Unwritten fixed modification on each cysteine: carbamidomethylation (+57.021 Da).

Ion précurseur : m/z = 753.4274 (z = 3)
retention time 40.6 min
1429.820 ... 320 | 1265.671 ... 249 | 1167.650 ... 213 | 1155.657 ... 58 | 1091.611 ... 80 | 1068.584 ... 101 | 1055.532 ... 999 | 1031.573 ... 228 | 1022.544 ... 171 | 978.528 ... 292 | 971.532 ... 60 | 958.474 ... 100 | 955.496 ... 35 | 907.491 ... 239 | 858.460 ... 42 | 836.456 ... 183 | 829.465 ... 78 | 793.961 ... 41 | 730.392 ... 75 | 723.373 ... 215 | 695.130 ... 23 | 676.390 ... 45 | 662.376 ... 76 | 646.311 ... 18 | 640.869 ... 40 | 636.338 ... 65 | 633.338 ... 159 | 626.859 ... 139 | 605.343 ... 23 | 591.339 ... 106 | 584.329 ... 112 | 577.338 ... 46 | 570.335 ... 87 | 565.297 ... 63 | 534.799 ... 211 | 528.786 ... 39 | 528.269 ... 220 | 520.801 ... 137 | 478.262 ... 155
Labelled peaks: 478.262 [y4]; 565.297 [y5]; 636.338 [y6]; 723.373 [y7]; 836.456 [y8]; 907.491 [y9]; 978.528 [y10]; 1091.611 [y11]; 1429.820 [y15]; 1031.573 [y21^2]; 829.465 [b8]; 1167.650 [b12]; 584.329 [b12^2]; 640.869 [b13^2]; 676.390 [b14^2]; 633.338 [int. PVVEHA]
Call: VPPVVEHAPAGLIAALSASYPAK
Match confidence: very likely, 90%
Modified residues: none
Theoretical neutral mass: 2257.2471 Da
Intensity explained: 45%
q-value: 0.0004
Neutral mass: 2257.260 Da

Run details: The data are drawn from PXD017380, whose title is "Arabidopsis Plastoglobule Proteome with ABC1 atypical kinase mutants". Sampled organism(s): Arabidopsis thaliana. Sample conditions: strain: Col-0; time: 2.5 weeks growth; medium: soil, 16 hour photoperiod. The protease here was trypsin. The peptides were measured on Q Exactive.